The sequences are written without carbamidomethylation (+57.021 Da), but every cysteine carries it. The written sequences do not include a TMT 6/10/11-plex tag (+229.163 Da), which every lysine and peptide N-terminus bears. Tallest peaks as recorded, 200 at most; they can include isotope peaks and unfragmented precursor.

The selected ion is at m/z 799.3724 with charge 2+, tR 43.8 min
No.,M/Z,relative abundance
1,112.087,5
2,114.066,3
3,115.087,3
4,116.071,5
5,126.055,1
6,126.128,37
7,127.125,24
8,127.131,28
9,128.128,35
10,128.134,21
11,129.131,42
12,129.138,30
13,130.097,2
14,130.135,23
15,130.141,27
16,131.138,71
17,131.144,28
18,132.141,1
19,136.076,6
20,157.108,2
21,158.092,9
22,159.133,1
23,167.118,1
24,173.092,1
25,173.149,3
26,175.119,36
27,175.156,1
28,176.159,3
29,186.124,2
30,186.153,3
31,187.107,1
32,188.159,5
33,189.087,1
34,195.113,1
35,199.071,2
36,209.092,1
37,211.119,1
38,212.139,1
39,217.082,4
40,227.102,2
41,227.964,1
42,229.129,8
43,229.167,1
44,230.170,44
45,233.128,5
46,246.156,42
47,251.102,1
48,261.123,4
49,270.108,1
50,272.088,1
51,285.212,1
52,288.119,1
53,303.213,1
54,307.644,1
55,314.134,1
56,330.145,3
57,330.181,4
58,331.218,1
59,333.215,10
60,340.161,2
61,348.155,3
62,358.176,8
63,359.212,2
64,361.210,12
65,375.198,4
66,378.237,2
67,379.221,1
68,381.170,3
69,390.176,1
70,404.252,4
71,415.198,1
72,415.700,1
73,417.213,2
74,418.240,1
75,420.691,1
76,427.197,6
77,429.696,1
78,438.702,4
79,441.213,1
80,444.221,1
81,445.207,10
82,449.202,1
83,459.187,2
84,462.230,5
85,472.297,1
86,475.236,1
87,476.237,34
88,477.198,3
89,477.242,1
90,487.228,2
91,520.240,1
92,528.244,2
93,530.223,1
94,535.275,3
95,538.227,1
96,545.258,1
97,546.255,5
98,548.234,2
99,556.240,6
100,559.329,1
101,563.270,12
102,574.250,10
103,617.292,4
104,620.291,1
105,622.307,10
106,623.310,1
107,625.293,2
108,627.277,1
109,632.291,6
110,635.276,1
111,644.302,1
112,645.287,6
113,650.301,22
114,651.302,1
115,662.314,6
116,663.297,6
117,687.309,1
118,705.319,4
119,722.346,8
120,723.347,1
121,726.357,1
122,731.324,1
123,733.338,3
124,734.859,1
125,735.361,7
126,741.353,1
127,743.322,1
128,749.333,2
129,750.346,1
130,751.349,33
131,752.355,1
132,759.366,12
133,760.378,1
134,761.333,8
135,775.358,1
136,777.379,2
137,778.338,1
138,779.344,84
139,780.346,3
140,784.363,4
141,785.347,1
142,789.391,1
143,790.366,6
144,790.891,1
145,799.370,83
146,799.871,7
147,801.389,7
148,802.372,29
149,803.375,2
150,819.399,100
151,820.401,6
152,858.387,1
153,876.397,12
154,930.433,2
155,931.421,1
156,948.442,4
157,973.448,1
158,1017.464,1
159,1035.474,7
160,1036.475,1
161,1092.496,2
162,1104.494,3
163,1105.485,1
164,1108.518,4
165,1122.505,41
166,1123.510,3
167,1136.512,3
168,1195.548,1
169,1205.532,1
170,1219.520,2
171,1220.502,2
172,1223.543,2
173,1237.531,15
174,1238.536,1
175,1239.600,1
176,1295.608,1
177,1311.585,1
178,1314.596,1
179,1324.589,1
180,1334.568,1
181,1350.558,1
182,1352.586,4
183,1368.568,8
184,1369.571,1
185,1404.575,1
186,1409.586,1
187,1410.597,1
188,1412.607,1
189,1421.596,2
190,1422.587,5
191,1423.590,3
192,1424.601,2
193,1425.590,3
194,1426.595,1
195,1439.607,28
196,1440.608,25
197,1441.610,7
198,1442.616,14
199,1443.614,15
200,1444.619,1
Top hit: MDSSEPPYSEAR [99%]
Calculated monoisotopic mass: 1596.7293 Da
Mass error: +0.6 ppm
Matched intensity: 81%
Bond coverage: 11 of 11
Labelled peaks: immonium R-NH3 = 112.09, reporter = 126.13, reporter = 127.13, reporter = 127.13, reporter = 128.13, reporter = 128.13, reporter = 129.13, reporter = 129.14, reporter = 130.14, reporter = 130.14, reporter = 131.14, reporter = 131.14, reporter 13C = 132.14, immonium Y = 136.08, y1-H2O = 157.11, y1-NH3 = 158.09, internal PP-CO = 167.12, y1 = 175.12, internal SE-CO = 189.09, internal PP = 195.11, internal SE-H2O = 199.07, internal EP-H2O = 209.09, internal SE = 217.08, internal EP = 227.10, y2-NH3 = 229.13, cleaved tag = 230.17, internal PY-CO = 233.13, y2 = 246.16, internal YS = 251.10, internal PY = 261.12, internal SEA-H2O = 270.11, internal SEA = 288.12, internal SEP = 314.13, internal PYS-H2O = 330.15, a1 = 333.22, internal PYS = 348.16, y3-NH3 = 358.18, b1 = 361.21, y3 = 375.20, y4-H2O = 444.22, y4-NH3 = 445.21, y4 = 462.23, b2 = 476.24, internal PYSE = 477.20, b2 13C = 477.24, a3 = 535.28, b3-H2O = 545.26, internal PYSEA = 548.23, b3 = 563.27, internal PPYSE = 574.25, a4 = 622.31, a4 13C = 623.31, y5 = 625.29, b4-H2O = 632.29, internal PPYSEA = 645.29, b4 = 650.30, b4 13C = 651.30, y6-NH3 = 705.32, y6 = 722.35, y6 13C = 723.35, a5 = 751.35, a5 13C = 752.36, b5-H2O = 761.33, b5 = 779.34, b5 13C = 780.35, precursor-H2O^2 = 790.37, precursor^2 = 799.37, precursor^2 13C = 799.87, y7-H2O = 801.39, y7-NH3 = 802.37, y7-NH3 13C = 803.38, y7 = 819.40, y7 13C = 820.40, b6-H2O = 858.39, b6 = 876.40, y8-H2O = 930.43, y8-NH3 = 931.42, y8 = 948.44, b7 = 973.45, y9-H2O = 1017.46, y9 = 1035.47, y9 13C = 1036.48, y10-H2O = 1104.49, a8 = 1108.52, y10 = 1122.51, y10 13C = 1123.51, b8 = 1136.51, a9 = 1195.55, b9-H2O = 1205.53, y11-H2O = 1219.52, y11-NH3 = 1220.50, b9 = 1223.54, y11 = 1237.53, y11 13C = 1238.54, a10 = 1324.59, b10-H2O = 1334.57, b10 = 1352.59

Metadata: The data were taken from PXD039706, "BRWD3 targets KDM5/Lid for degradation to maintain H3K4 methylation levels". Material from Drosophila melanogaster was analysed. 18-24 h embryos lysed in NP40 buffer; anti-HA magnetic bead IP; methanol/chloroform precipitation, trypsin digestion, TMT10plex labelling, pooled; MudPIT (C18/SCX) nanoLC-MS/MS with data-dependent HCD on Orbitrap. Conditions of this sample: material: embryos; time: 18-24 h after egg laying; extract: anti-HA immunoprecipitation; mixed conditions: BRWD3-HA IP and Oregon-R control IP, 3 replicates each. Enzyme used for proteolysis: trypsin. The instrument in this experiment was Orbitrap Fusion; ions were fragmented by HCD.